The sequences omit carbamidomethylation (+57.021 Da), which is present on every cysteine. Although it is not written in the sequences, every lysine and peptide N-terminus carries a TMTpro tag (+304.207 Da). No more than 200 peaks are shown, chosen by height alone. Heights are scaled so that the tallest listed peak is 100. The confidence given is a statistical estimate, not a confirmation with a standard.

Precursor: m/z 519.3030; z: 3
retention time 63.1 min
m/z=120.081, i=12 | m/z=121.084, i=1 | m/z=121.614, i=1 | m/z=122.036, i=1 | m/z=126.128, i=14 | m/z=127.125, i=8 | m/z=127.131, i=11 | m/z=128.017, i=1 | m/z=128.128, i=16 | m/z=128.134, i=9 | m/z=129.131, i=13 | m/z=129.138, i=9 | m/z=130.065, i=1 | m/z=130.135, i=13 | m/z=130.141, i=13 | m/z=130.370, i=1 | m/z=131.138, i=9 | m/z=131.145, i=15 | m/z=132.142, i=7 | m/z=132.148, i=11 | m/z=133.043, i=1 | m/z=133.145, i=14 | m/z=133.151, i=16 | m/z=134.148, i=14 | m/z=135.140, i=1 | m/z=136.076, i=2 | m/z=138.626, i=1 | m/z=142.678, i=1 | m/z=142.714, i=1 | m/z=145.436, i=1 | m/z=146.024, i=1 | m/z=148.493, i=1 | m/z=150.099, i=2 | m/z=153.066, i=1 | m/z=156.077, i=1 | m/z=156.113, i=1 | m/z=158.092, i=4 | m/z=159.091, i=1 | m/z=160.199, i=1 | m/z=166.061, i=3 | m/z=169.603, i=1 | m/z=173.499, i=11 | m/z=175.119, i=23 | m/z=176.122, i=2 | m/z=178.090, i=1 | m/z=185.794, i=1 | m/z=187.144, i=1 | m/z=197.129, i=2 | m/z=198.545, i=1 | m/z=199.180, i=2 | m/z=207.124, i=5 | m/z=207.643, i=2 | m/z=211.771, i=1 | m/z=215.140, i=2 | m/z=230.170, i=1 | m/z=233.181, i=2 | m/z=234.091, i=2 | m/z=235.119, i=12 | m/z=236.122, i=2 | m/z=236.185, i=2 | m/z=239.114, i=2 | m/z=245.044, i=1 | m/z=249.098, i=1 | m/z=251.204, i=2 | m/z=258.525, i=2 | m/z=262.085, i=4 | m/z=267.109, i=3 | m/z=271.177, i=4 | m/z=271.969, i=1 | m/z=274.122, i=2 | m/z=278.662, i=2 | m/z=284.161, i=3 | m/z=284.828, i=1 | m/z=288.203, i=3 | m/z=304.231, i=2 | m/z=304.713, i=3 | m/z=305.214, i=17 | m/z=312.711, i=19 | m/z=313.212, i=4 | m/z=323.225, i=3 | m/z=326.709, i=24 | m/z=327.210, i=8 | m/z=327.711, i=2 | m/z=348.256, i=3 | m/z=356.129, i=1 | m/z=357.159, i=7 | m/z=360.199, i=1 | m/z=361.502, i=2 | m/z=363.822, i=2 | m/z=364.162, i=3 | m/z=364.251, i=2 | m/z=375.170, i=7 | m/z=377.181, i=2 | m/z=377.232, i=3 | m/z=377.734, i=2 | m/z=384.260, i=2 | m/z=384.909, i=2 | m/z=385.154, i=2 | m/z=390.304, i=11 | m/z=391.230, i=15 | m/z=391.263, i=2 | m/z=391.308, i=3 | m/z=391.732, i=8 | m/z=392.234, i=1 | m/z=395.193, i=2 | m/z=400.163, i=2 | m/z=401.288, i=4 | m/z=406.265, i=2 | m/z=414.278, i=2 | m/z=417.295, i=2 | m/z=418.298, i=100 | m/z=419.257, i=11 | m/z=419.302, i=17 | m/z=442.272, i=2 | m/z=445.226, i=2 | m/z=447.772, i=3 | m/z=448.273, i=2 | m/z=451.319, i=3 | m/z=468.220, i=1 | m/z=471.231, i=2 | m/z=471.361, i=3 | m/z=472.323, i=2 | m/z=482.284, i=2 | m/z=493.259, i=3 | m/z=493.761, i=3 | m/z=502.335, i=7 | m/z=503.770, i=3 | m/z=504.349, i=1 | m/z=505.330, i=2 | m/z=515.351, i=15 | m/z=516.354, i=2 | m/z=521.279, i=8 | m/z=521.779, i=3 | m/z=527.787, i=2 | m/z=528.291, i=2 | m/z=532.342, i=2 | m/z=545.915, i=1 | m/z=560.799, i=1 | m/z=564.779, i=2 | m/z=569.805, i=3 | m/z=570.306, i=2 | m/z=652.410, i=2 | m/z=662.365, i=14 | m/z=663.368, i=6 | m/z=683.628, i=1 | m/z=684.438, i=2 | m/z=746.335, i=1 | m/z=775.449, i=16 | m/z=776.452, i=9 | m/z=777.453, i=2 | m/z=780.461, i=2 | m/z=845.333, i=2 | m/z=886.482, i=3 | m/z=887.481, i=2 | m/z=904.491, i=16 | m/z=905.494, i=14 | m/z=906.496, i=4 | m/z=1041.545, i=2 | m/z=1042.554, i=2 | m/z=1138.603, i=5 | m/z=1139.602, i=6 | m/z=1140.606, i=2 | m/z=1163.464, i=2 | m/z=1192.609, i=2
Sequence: LPHELCTLIR
Confidence: 99%
Not ruled out: none in contention
Modifications: only the fixed ones | Formula: C63[13C]7H119N17[15N]2O18S | Calculated mass: 1554.8877 Da | Precursor error: -0.3 ppm | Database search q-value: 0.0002 | Source protein: Mitochondrial-processing peptidase subunit alpha (Pmpca, P20069) | Position in protein: 460-469 | Protein's organism: Rattus norvegicus | Observed mass: 1554.887 Da | Residues the ladder does not order: none
Fragment matches:
  175.119 y1
  288.203 y2
  401.288 y3
  502.335 y4
  662.365 y5
  775.449 y6
  904.491 y7
  1041.545 y8
  521.279 y8(2+)
  1138.603 y9
  569.805 y9(2+)
  418.298 b1
  515.351 b2
  652.410 b3
  326.709 b3(2+)
  391.230 b4(2+)
  447.772 b5(2+)
  527.787 b6(2+)
  158.092 y1-NH3
  271.177 y2-NH3
  384.260 y3-NH3
  886.482 y7-H2O
  560.799 y9-H2O(2+)
  390.304 a1
  187.144 int TL-CO
  197.129 int TL-H2O
  207.124 int PH-CO
  215.140 int TL
  234.091 int CT-CO
  235.119 int PH
  239.114 int HE-CO
  249.098 int HE-H2O
  262.085 int CT
  267.109 int HE
  274.122 int LC
  357.159 int LCT-H2O
  364.162 int PHE
  375.170 int LCT
  133.043 imm C(cam)
  305.214 intact tag
  126.128 reporter
  127.125 reporter
  127.131 reporter
  128.128 reporter
  128.134 reporter
  129.131 reporter
  129.138 reporter
  130.135 reporter
  130.141 reporter
  131.138 reporter
  131.145 reporter
  132.142 reporter
  132.148 reporter
  133.145 reporter
  133.151 reporter
  134.148 reporter
  176.122 y1 13C
  236.122 int PH 13C
  327.210 b3(2+) 13C
  327.711 b3(2+) 13C2
  391.308 a1 13C
  391.732 b4(2+) 13C
  392.234 b4(2+) 13C2
  419.302 b1 13C
  448.273 b5(2+) 13C
  516.354 b2 13C
  521.779 y8(2+) 13C
  528.291 b6(2+) 13C
  570.306 y9(2+) 13C
  663.368 y5 13C
  776.452 y6 13C
  777.453 y6 13C2
  887.481 y7-H2O 13C
  905.494 y7 13C
  906.496 y7 13C2
  1139.602 y9 13C
  1140.606 y9 13C2

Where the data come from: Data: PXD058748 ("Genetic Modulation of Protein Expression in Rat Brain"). Taxonomy: Rattus norvegicus. Sample details: material: whole brain. The enzyme used for digestion was trypsin. Acquired on Orbitrap Fusion with HCD.